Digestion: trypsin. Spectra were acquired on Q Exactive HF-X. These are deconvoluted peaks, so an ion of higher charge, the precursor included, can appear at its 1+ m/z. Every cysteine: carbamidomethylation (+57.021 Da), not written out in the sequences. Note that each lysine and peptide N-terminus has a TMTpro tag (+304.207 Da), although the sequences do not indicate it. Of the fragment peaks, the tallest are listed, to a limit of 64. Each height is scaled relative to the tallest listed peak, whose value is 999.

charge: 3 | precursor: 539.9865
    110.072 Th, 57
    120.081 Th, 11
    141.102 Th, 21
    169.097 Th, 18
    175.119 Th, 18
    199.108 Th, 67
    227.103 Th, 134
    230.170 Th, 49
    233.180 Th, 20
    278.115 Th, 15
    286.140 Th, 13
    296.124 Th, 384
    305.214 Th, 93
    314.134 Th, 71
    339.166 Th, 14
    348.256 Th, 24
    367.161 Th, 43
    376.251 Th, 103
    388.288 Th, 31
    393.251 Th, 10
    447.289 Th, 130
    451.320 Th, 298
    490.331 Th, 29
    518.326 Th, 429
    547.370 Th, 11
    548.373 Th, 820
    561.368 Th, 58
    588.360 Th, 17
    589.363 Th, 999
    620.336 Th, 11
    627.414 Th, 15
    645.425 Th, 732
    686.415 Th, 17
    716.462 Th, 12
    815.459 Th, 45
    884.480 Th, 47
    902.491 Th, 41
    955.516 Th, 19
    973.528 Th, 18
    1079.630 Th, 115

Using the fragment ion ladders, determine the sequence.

The precursor appears at m/z 539.9865 with charge 3+; its neutral mass is 1616.938 Da.

y ladder from the C-terminus, baseline water + proton = 19.018:
y1 451.320: +432.302 = K(+304.21)
y2 548.373: +97.053 = P
y3 645.425: +97.052 = P
y4 716.462: +71.037 = A
Subtract the last y ion from the whole peptide (MH+): 901.48 = a gap that this step does not resolve

b ladder as read from the N-terminus, with a proton (1.007) as the base:
b1 376.251: +375.244 = A with the terminal +304.21
b2 447.289: +71.038 = A
b3 518.326: +71.037 = A
b4 589.363: +71.037 = A
b5 686.415: +97.052 = P
b6 815.459: +129.044 = E
b7 902.491: +87.032 = S
b8 973.528: +71.037 = A
(MH+ - H2O) less the final b ion: 626.41 = a gap that this step does not resolve

The peptide AAAAPESAPPK is the match, with a theoretical mass of 1616.938 Da.

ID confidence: 99%
Labelled peaks: 589.36 [b_4], 548.37 [y_2], 645.43 [y_3], 518.33 [b_3], 296.12 [int. PES-H2O], 451.32 [y_1], 227.10 [int. PE], 447.29 [b_2], 376.25 [b_1], 305.21 [tag ion], 314.13 [int. PES], 199.11 [int. PE-CO], 561.37 [a_4], 884.48 [b_7-H2O], 815.46 [b_6], 902.49 [b_7], 490.33 [a_3], 348.26 [a_1], 141.10 [int. AP-CO], 955.52 [b_8-H2O], 973.53 [b_8], 169.10 [int. AP], 686.42 [b_5], 627.41 [y_3-H2O], 716.46 [y_4]